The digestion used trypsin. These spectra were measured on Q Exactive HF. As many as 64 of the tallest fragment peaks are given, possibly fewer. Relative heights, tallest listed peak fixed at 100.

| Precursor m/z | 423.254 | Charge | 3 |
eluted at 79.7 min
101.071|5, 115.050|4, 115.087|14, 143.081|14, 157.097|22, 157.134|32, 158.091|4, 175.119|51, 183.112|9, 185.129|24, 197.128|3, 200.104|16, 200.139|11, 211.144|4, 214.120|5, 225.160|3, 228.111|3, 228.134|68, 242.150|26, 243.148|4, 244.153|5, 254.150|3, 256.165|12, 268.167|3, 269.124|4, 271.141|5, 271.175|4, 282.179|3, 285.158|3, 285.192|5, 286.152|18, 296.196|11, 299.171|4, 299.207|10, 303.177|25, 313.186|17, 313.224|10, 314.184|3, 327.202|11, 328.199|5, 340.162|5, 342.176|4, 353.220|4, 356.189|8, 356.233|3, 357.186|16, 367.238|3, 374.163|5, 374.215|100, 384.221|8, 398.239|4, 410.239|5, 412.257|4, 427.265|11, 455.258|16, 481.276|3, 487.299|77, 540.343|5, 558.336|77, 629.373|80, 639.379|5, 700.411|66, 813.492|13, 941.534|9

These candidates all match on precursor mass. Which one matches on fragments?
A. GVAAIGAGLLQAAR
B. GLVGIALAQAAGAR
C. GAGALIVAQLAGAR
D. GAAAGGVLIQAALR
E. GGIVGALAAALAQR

E = GGIVGALAAALAQR.

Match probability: 99%
Fragment annotation:
175.119,y1
303.177,y2
374.215,y3
487.299,y4
244.153,y4^2
558.336,y5
629.373,y6
700.411,y7
813.492,y8
115.050,b2
228.134,b3
327.202,b4
384.221,b5
455.258,b6
639.379,b8
158.091,y1-NH3
286.152,y2-NH3
357.186,y3-NH3
200.139,a3
299.207,a4
427.265,a6
115.087,int. AA-CO
143.081,int. AA
157.097,int. VG
157.134,int. AL-CO
185.129,int. AL
200.104,int. AQ
214.120,int. AAA
242.150,int. GAL
256.165,int. ALA
313.186,int. LAQ
101.071,immonium Q